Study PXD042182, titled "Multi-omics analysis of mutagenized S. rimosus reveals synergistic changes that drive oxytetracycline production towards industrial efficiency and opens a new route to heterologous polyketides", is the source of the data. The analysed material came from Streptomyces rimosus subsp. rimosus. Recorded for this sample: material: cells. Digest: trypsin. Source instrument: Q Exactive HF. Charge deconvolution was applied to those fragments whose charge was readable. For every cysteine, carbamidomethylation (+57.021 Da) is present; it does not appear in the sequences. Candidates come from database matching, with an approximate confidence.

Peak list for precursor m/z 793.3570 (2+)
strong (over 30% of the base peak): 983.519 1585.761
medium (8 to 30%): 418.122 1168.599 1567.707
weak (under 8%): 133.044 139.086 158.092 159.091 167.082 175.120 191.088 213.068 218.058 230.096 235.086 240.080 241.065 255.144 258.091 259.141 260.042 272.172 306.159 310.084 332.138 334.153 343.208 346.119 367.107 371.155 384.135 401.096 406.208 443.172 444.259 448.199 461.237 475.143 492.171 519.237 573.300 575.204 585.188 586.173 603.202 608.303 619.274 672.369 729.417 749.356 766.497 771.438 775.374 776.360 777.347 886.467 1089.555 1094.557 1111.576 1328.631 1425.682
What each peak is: [(175.12, "y1"), (272.17, "y2"), (343.21, "y3"), (444.26, "y4"), (573.30, "y5"), (672.37, "y6"), (771.44, "y7"), (886.47, "y8"), (983.52, "y9"), (1111.58, "y10"), (1168.60, "y11"), (1328.63, "y12"), (1425.68, "y13"), (258.09, "b2"), (418.12, "b3"), (475.14, "b4"), (603.20, "b5"), (158.09, "y1-NH3"), (255.14, "y2-NH3"), (1094.56, "y10-NH3"), (240.08, "b2-H2O"), (585.19, "b5-H2O"), (586.17, "b5-NH3"), (133.04, "a1"), (230.10, "a2"), (575.20, "a5"), (218.06, "internal CG"), (346.12, "internal CGQ"), (443.17, "internal PCGQ")]
Suggested sequence: CPCGQPDVVETAPR (99%)
Modified residues: only the fixed ones | Precursor mass error: -1.9 ppm | Intensity explained: 53% | Bonds covered: 13 of 13 | Precursor neutral mass: 1584.699 Da | Residues whose order the peaks leave open: none